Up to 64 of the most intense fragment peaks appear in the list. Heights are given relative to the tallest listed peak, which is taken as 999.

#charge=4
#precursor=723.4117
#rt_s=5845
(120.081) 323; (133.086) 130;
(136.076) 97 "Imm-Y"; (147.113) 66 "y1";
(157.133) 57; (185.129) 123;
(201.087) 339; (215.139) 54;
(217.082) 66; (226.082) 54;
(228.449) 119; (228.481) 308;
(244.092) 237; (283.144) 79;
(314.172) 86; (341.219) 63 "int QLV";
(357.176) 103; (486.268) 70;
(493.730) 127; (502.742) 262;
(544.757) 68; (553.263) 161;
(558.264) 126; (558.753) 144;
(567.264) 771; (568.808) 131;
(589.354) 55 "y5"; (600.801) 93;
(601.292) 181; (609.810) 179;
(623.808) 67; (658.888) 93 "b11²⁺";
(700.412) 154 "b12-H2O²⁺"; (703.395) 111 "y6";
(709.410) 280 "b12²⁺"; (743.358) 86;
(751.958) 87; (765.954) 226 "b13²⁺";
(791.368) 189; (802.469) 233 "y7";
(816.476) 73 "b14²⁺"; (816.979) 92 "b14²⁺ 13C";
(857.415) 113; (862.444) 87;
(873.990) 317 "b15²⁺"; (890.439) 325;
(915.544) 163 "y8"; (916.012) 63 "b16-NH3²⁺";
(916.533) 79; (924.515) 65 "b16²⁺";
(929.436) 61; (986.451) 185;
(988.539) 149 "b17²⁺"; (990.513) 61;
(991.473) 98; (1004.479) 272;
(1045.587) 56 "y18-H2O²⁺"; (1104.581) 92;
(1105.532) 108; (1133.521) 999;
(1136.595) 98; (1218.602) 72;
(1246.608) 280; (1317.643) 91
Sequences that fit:
- RAVLETIRTYLTITDTQLVNSLLEK, probability 90%
PTMs: none; Calculated monoisotopic mass: 2889.6175 Da; Backbone bonds with an ion: 11 of 24; Species: Homo sapiens

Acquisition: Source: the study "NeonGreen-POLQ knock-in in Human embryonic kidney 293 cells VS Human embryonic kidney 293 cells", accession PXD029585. The sample was prepared from Homo sapiens. Conditions of this sample: strain: HEK-293T; material: nuclear extract; extract: mNeonGreen-Trap immunoprecipitation. Cleaved with trypsin. Recorded with HCD fragmentation (instrument: Orbitrap Exploris 480).